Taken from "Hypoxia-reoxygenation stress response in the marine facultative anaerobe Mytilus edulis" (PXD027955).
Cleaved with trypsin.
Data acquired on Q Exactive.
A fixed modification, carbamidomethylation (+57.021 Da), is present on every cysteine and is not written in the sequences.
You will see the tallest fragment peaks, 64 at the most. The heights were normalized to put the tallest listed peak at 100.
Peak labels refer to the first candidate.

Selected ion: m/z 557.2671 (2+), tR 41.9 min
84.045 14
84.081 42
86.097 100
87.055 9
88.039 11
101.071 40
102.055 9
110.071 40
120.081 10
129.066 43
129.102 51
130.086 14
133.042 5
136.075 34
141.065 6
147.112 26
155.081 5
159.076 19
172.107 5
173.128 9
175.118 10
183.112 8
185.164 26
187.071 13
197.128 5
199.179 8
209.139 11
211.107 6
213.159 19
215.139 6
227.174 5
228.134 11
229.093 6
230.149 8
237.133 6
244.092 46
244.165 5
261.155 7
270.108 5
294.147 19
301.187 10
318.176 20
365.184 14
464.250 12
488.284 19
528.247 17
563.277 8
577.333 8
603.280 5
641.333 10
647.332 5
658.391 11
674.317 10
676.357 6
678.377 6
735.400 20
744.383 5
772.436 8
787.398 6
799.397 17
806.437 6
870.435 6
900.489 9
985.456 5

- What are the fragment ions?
  immonium K-NH3 84.081, immonium L/I 86.097, immonium D 88.039, a2+ 101.071, b2+ 129.066, y1-H2O+ 129.102, y1-NH3+ 130.086, immonium Y 136.075, int. GT-H2O 141.065, y1+ 147.112, int. GT 159.076, int. AD 187.071, int. TL-H2O 197.128, int. TL 215.139, y2-CH4SO+ 230.149, b3+ 244.092, y2+ 294.147, y3-CH4SO+ 301.187, y3+ 365.184, y4-CH4SO+ 464.250, y4+ 528.247, y5-CH4SO+ 577.333, y5+ 641.333, y6-CH4SO+ 678.377, y7-CH4SO+ 735.400, y7+ 799.397, y8-CH4SO+ 806.437, y8+ 870.435, y9+ 985.456

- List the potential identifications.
  - GADAGTLYAM[+15.9949]K [99%]